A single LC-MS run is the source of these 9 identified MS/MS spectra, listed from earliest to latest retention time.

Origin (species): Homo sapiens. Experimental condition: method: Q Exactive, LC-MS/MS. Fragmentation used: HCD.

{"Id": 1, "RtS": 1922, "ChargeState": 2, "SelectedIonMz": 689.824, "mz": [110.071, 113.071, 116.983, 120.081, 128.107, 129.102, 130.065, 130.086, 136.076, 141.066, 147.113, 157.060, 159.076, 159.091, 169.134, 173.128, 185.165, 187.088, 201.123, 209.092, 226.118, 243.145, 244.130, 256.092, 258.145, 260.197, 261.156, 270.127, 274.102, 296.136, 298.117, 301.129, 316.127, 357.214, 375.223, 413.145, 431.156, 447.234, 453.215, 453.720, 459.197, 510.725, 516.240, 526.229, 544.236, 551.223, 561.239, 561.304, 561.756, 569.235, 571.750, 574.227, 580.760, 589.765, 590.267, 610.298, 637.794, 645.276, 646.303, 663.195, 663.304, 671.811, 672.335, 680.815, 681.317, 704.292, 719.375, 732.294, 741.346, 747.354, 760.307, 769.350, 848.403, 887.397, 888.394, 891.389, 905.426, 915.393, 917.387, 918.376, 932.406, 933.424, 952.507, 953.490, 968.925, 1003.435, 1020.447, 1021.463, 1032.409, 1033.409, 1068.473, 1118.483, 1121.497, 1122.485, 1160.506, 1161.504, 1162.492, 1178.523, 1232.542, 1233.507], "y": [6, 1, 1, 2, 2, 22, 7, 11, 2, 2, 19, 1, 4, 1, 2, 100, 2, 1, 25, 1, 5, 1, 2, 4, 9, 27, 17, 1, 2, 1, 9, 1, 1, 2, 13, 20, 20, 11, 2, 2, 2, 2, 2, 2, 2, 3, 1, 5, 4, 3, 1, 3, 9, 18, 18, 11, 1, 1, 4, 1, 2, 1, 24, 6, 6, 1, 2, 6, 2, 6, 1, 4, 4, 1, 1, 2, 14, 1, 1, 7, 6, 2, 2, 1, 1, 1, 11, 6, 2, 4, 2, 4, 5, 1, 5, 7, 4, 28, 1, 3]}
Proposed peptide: SLGTDGTHYWNK
Match probability: 99%
Calculated monoisotopic mass: 1377.6313 Da
Labelled peaks:
ion	m/z
immonium H	110.071
y1-H2O	129.102
y1-NH3	130.086
immonium Y	136.076
internal GT-H2O	141.066
y1	147.113
internal GT	159.076
immonium W	159.091
a2	173.128
b2	201.123
y2-H2O	243.145
y2-NH3	244.130
internal GTD-H2O	256.092
b3	258.145
y2	261.156
internal GTD	274.102
internal GTH	296.136
internal HY	301.129
y3	447.234
y7^2	453.215
y7^2+i	453.720
internal GTHY	459.197
y8^2	510.725
y10-H2O^2	580.760
y10^2	589.765
y10^2+i	590.267
y4	610.298
y11-NH3^2	637.794
y11^2	646.303
parent-H2O^2	680.815
parent-NH3^2	681.317
y5	747.354
b8	769.350
y6	848.403
y7-NH3	888.394
y7	905.426
b9	932.406
y8-NH3	1003.435
y8	1020.447
b10	1118.483
y9	1121.497
y10-H2O	1160.506
y10-NH3	1161.504
y10	1178.523
b11	1232.542

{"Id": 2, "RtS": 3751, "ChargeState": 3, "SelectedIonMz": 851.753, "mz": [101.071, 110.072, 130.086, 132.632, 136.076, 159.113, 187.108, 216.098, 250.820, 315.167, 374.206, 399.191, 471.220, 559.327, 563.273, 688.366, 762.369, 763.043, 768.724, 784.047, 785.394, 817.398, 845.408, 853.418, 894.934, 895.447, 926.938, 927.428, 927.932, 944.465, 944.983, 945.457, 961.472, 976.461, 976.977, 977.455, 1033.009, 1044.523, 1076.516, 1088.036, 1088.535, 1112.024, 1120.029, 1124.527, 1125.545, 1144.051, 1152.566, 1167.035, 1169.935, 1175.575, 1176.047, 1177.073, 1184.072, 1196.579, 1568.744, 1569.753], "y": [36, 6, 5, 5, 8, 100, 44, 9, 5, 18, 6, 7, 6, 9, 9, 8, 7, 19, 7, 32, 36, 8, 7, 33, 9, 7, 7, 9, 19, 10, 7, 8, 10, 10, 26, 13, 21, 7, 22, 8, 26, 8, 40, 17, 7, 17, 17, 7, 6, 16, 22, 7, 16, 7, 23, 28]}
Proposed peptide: SVQSSLVM(+15.99)HPIYAYGSEEQRQK
Match probability: 99%
Calculated monoisotopic mass: 2552.2329 Da
Labelled peaks:
ion	m/z
immonium Q	101.071
immonium H	110.072
y1-NH3	130.086
immonium Y	136.076
a2	159.113
b2	187.108
internal QS	216.098
b3	315.167
internal PIY	374.206
b5-H2O	471.220
y4	559.327
y5	688.366
y14^2	853.418
y15-CH4SO^2	894.934
y15^2	926.938
y16-CH4SO^2	944.465
y8	961.472
y16^2	976.461
y17^2	1033.009
y18-CH4SO^2	1044.523
y18^2	1076.516
y19-CH4SO^2	1088.036
y19^2	1120.029
y9	1124.527
y20-NH3^2	1175.575
y20^2	1184.072
y13	1568.744
y13+i	1569.753

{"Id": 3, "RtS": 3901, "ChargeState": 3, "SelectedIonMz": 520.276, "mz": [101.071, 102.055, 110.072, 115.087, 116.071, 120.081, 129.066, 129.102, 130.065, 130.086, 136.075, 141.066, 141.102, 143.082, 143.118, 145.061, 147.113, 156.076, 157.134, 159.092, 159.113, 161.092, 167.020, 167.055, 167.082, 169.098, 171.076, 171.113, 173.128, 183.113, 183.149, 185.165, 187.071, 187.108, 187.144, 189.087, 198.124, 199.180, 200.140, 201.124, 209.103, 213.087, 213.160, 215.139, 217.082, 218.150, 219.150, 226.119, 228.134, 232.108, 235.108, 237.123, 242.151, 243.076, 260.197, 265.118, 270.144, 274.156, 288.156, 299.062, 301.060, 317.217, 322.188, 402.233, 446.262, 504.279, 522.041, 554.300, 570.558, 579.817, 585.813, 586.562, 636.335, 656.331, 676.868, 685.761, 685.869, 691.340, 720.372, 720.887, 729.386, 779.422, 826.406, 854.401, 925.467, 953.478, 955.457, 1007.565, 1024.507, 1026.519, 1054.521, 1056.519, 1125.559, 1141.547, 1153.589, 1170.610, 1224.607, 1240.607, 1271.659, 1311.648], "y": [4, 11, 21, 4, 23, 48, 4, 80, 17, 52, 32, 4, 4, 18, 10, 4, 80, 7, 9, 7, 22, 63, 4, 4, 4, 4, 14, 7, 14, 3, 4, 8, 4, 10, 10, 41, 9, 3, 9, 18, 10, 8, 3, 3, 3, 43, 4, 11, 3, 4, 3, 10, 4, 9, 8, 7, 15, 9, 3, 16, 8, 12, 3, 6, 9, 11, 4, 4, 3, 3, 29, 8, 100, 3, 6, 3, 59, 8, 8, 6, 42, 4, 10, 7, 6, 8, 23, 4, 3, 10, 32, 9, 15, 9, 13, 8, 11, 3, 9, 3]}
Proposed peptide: TSVTYYRLEEVAK
Match probability: 99%
Calculated monoisotopic mass: 1557.8039 Da
Labelled peaks:
ion	m/z
immonium E	102.055
y1-H2O	129.102
y1-NH3	130.086
immonium Y	136.075
internal VA-CO	143.118
y1	147.113
y3^2	159.113
a2	161.092
internal SV-H2O	169.098
b2-H2O	171.076
internal VA	171.113
internal SV	187.108
b2	189.087
y2-H2O	200.140
y2-NH3	201.124
y2	218.150
internal TY-CO	237.123
internal TY	265.118
b3-H2O	270.144
b3	288.156
y3	317.217
y4	446.262
y8^2	504.279
y9^2	585.813
y10^2	636.335
y11-H2O^2	676.868
y11^2	685.869
y12^2	729.386
b7-NH3	854.401
y9-NH3	1153.589
y9	1170.610
y10	1271.659

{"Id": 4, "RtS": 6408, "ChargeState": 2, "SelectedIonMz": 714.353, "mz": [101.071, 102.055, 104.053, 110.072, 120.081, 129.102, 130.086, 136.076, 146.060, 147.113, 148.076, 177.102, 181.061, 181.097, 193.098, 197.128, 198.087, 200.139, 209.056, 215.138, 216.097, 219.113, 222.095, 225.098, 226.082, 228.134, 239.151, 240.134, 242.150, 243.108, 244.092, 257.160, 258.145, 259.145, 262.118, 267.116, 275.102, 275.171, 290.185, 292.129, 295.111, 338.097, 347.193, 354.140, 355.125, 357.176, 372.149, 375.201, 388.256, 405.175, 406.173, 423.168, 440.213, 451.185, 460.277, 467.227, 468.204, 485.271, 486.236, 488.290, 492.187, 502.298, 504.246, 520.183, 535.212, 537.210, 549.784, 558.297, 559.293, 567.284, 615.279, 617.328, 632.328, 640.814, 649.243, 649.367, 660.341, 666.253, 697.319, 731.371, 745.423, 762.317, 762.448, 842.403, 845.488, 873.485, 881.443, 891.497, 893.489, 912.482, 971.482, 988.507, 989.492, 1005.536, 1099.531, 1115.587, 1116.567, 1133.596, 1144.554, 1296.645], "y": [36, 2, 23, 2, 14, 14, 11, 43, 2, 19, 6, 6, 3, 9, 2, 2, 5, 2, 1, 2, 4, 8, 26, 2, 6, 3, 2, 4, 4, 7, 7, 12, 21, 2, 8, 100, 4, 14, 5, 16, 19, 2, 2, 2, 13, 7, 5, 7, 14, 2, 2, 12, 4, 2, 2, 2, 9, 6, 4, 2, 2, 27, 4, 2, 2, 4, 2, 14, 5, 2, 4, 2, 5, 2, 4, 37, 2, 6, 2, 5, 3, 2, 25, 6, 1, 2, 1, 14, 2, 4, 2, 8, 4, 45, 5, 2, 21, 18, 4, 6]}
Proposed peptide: MYQNELFNLQK
Match probability: 99%
Calculated monoisotopic mass: 1426.6915 Da
Labelled peaks:
ion	m/z
immonium Q	101.071
immonium E	102.055
immonium M	104.053
immonium F	120.081
y1-H2O	129.102
y1-NH3	130.086
immonium Y	136.076
y1	147.113
internal NL-CO	200.139
internal NE-CO	216.097
internal NE-H2O	226.082
internal NL	228.134
internal LQ	242.150
internal QN	243.108
internal NE	244.092
y2-H2O	257.160
y2-NH3	258.145
internal FN	262.118
a2	267.116
y2	275.171
internal YQ	292.129
b2	295.111
internal QNE-H2O	354.140
internal NEL	357.176
internal QNE	372.149
internal LFN	375.201
y3	388.256
internal YQN	406.173
b3	423.168
y4-NH3	485.271
y4	502.298
internal NELF	504.246
b4-NH3	520.183
internal YQNE	535.212
b4	537.210
y9-H2O^2	558.297
y5	649.367
b5	666.253
y6-NH3	745.423
b6-NH3	762.317
y6	762.448
y7-H2O	873.485
y7	891.497
y8-NH3	988.507
y8	1005.536
y9-H2O	1115.587
y9-NH3	1116.567
y9	1133.596
y10	1296.645

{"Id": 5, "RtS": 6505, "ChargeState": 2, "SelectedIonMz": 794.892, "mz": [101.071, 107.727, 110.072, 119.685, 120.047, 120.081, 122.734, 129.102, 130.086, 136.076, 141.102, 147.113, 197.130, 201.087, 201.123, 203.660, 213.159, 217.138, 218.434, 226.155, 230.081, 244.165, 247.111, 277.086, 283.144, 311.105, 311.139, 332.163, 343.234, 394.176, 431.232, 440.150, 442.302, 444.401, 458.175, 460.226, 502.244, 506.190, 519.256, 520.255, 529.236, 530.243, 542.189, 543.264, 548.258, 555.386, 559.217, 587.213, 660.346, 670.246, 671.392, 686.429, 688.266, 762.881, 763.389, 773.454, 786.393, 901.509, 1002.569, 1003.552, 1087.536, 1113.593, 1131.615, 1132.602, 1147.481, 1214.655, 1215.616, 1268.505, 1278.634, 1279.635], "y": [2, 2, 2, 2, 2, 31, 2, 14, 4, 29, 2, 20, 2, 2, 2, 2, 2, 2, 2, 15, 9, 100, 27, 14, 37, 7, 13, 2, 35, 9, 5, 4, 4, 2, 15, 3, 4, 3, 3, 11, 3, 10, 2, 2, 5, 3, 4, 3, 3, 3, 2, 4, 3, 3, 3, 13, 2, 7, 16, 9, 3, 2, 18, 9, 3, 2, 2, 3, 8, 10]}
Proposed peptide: FYM(+15.99)ETQSMLVVPK
Match probability: 99%
Calculated monoisotopic mass: 1587.7677 Da
Labelled peaks:
ion	m/z
immonium Q	101.071
immonium F	120.081
y1-H2O	129.102
y1-NH3	130.086
immonium Y	136.076
y1	147.113
internal VP	197.130
internal LV	213.159
y2-H2O	226.155
y2	244.165
internal M(+15.99)E	277.086
a2	283.144
internal YM(+15.99)	311.105
b2	311.139
internal SML	332.163
y3	343.234
b3-CH4SO	394.176
internal SMLV	431.232
internal YM(+15.99)E	440.150
y4	442.302
b3	458.175
internal QSML	460.226
internal M(+15.99)ETQ	506.190
y5	555.386
b4	587.213
y6	686.429
b5	688.266
y7	773.454
y8	901.509
y9	1002.569
y10-H2O	1113.593
y10	1131.615
b9	1147.481
y11	1278.634
y11+i	1279.635

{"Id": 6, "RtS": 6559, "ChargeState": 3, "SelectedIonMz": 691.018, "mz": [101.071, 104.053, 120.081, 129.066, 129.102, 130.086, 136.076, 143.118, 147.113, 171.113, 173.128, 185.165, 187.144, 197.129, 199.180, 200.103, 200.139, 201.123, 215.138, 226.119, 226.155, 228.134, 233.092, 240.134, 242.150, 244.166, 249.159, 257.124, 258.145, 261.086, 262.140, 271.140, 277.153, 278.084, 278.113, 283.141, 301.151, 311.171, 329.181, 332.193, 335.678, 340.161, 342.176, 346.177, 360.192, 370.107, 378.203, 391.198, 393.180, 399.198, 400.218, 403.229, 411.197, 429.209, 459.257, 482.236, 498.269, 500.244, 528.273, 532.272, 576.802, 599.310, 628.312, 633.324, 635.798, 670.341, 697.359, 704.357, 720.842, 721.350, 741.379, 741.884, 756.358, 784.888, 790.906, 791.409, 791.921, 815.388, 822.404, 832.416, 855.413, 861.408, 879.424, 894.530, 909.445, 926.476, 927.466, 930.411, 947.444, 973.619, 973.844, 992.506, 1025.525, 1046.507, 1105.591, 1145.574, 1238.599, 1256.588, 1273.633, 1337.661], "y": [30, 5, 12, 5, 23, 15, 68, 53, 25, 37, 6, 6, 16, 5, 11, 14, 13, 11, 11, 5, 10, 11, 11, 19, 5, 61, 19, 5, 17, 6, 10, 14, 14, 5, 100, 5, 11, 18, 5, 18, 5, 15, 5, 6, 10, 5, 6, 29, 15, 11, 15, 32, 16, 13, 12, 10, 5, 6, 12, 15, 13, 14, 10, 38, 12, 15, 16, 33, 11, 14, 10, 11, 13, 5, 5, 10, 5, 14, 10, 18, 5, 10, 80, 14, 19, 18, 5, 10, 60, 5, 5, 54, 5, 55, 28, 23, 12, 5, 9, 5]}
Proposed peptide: AVSAAGAAAQQVVDQATEAGQK
Match probability: 99%
Calculated monoisotopic mass: 2070.0342 Da
Labelled peaks:
ion	m/z
immonium Q	101.071
y1-H2O	129.102
y1-NH3	130.086
a2	143.118
y1	147.113
b2	171.113
internal AAG	200.103
b3-H2O	240.134
internal AGQ	257.124
b3	258.145
internal AAQ	271.140
internal QAT-H2O	283.141
internal QAT	301.151
b4-H2O	311.171
b4	329.181
y3	332.193
internal AAAQ	342.176
internal AAQQ	399.198
b5	400.218
y4	403.229
b7	528.273
y5	532.272
b8	599.310
y12-H2O^2	628.312
y6	633.324
b9	670.341
y7	704.357
y8-NH3	815.388
y8	832.416
b11-NH3	909.445
b11	926.476
y9-NH3	930.411
y9	947.444
b12	1025.525
y10	1046.507
y11	1145.574
y12	1273.633

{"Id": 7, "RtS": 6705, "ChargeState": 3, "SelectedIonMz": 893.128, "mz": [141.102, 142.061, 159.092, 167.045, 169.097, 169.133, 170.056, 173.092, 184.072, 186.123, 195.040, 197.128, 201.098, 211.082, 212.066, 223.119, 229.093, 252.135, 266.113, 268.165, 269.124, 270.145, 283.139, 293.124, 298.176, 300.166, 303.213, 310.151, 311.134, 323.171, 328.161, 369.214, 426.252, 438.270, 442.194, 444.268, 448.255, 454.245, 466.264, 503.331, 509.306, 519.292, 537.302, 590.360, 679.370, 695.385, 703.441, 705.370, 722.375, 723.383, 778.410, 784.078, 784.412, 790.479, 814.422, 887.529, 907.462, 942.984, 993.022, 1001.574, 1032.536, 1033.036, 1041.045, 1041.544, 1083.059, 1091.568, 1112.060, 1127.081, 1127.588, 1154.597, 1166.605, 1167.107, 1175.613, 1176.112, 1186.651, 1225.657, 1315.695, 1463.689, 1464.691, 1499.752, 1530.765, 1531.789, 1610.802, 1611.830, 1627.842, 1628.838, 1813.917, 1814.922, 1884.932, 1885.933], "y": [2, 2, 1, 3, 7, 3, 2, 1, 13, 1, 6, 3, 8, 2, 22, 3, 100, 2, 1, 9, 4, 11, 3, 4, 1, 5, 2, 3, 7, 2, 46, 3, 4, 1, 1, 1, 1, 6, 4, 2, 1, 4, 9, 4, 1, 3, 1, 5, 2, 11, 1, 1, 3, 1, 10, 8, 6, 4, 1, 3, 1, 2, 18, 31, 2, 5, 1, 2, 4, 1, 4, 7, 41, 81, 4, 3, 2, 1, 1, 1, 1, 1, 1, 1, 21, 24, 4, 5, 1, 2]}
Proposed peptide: NNVPATPVAWPSQEGQNPSLSSIRK
Match probability: 99%
Calculated monoisotopic mass: 2676.3620 Da
Labelled peaks:
ion	m/z
internal PA-CO	141.102
immonium W	159.092
internal PA	169.097
internal VP-CO	169.133
internal AT	173.092
internal VP	197.128
a2	201.098
b2-H2O	211.082
b2-NH3	212.066
b2	229.093
internal PAT-H2O	252.135
internal VPA	268.165
internal PAT	270.145
internal TPV	298.176
a3	300.166
y2	303.213
b3-H2O	310.151
b3-NH3	311.134
b3	328.161
internal VPAT	369.214
internal PSQE	442.194
y8^2	444.268
internal PVAW	454.245
internal PATPV	466.264
y4	503.331
internal PATPVA	537.302
y5	590.360
y6	703.441
y13^2	722.375
y22^3	784.078
y22^3+i	784.412
y7	790.479
y15^2	814.422
y8	887.529
y16^2	907.462
y17^2	942.984
y9	1001.574
b10-H2O	1032.536
y19^2	1041.045
y19^2+i	1041.544
y20-NH3^2	1083.059
y20^2	1091.568
y21^2	1127.081
y21^2+i	1127.588
y22-H2O^2	1166.605
y22-NH3^2	1167.107
y22^2	1175.613
y22^2+i	1176.112
y11	1186.651
y12	1315.695
y14	1530.765
y15-NH3	1610.802
y15	1627.842
y15+i	1628.838
y16	1813.917
y16+i	1814.922
y17	1884.932
y17+i	1885.933

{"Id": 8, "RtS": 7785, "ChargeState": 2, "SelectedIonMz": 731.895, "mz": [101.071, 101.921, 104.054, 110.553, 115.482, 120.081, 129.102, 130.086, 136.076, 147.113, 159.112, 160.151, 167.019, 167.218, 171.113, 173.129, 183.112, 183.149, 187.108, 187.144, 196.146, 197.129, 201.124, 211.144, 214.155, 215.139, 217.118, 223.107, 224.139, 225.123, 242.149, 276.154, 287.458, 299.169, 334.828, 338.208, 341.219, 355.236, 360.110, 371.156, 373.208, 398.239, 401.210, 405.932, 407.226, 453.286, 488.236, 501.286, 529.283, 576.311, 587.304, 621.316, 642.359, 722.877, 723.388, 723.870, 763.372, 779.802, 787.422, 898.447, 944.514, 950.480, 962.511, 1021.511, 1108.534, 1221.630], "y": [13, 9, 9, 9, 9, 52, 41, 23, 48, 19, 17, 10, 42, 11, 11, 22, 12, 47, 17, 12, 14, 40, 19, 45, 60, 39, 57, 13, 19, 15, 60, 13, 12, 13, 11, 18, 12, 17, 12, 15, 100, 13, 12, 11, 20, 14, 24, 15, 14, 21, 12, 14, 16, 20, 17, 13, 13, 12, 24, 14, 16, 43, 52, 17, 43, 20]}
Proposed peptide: QLISAYSLVDPEK
Match probability: 99%
Calculated monoisotopic mass: 1461.7715 Da
Labelled peaks:
ion	m/z
a1	101.071
y1-H2O	129.102
y1-NH3	130.086
immonium Y	136.076
y1	147.113
internal IS-CO	173.129
internal IS-H2O	183.112
internal IS	201.124
a2	214.155
b2-H2O	224.139
b2-NH3	225.123
b2	242.149
y2	276.154
b3-NH3	338.208
b3	355.236
y3	373.208
y4	488.236
y5	587.304
parent-H2O^2	722.877
parent-NH3^2	723.388
y7	787.422
y8	950.480
y9	1021.511
y10	1108.534
y11	1221.630

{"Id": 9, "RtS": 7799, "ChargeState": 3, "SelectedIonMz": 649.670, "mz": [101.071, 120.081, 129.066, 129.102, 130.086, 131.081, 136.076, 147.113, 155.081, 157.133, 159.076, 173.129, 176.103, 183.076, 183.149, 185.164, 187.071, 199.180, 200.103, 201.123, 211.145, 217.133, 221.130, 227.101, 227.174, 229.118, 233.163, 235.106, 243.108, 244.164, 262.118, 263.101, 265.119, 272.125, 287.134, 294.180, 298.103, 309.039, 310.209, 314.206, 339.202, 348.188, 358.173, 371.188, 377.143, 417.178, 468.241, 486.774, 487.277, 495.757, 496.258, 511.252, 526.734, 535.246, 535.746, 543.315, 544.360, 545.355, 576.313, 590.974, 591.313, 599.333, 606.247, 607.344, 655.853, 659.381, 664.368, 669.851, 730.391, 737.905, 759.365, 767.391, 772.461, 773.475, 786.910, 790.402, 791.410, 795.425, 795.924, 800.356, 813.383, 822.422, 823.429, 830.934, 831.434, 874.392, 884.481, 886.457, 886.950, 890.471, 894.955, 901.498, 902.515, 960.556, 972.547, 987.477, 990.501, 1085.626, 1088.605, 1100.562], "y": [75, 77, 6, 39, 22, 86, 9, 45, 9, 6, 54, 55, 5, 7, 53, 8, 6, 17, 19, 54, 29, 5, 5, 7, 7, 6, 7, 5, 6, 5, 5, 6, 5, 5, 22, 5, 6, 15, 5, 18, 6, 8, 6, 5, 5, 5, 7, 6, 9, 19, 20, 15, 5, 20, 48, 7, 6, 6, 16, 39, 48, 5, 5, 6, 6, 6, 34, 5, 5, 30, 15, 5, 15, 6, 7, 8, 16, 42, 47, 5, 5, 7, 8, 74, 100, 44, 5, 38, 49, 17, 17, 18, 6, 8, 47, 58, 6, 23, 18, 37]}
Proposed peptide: SAQADFNQLAELDRQIK
Match probability: 99%
Calculated monoisotopic mass: 1945.9858 Da
Labelled peaks:
ion	m/z
immonium Q	101.071
immonium F	120.081
y1-H2O	129.102
y1-NH3	130.086
a2	131.081
y1	147.113
b2	159.076
b3	287.134
b4	358.173
internal DFN	377.143
y8^2	486.774
y9^2	543.315
y4	544.360
y10^2	607.344
y11-NH3^2	655.853
y5	659.381
y11^2	664.368
y12^2	737.905
y6	772.461
y13-NH3^2	786.910
y13^2	795.425
y13^2+i	795.924
y14-NH3^2	822.422
y14^2	830.934
y14^2+i	831.434
y7-NH3	884.481
y15-NH3^2	886.457
y15-NH3^2+i	886.950
y15^2	894.955
y7	901.498
y8	972.547
y9	1085.626